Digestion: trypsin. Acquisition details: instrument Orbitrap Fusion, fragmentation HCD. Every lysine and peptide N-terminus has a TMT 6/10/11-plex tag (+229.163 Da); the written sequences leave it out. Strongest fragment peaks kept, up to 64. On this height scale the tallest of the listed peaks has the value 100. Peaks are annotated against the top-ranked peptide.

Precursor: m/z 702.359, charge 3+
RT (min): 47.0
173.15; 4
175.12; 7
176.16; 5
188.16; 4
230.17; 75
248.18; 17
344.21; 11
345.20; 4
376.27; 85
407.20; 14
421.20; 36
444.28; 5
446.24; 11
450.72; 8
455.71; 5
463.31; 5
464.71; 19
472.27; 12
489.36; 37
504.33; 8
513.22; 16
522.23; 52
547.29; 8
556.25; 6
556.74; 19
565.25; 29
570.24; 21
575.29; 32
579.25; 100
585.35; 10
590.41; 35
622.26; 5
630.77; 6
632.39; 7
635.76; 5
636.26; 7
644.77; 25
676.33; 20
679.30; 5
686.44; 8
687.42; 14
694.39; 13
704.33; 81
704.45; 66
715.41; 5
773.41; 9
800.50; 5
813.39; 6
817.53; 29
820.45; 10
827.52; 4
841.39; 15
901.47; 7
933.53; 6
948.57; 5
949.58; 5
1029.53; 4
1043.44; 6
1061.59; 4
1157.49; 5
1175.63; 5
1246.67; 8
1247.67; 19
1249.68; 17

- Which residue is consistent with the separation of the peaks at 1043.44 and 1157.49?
  The gap is 114.05, which matches asparagine (N), residue mass 114.04.

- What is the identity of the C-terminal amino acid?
  Residue: lysine (K).

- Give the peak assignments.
  376.27 y1, 489.36 y2, 590.41 y3, 704.45 y4, 817.53 y5, 948.57 y6, 446.24 b2, 575.29 b3, 704.33 b4, 841.39 b5, 421.20 b5++, 464.71 b6++, 1043.44 b7, 522.23 b7++, 1157.49 b8, 579.25 b8++, 644.77 b9++, 686.44 y4-H2O, 687.42 y4-NH3, 344.21 y4-NH3++, 800.50 y5-NH3, 1246.67 y9-H2O, 455.71 b6-H2O++, 513.22 b7-H2O++, 570.24 b8-H2O++, 635.76 b9-H2O++, 547.29 a3, 676.33 a4, 813.39 a5, 230.17 tag ion, 636.26 b9-H2O++ M+1, 949.58 y6 M+1

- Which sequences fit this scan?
    SEEEHSDNMLNTIK (0.99)

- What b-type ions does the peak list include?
  b2, b3, b4, b5, b6, b7, b8 and b9.

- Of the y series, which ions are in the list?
  y1, y2, y3, y4, y5 and y6.

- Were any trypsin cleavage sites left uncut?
  Missed cleavages: none.